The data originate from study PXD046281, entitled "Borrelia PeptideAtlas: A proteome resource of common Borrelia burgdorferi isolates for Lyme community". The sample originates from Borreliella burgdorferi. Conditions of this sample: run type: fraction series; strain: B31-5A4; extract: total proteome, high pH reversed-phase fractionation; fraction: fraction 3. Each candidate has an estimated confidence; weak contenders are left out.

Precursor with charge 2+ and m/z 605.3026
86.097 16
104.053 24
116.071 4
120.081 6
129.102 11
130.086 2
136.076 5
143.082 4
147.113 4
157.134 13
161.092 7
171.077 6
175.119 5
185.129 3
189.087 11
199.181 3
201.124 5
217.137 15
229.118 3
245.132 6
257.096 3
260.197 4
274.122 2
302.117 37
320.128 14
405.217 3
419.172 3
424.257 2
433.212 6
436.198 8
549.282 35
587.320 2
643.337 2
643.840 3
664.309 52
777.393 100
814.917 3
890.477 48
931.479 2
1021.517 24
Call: unidentified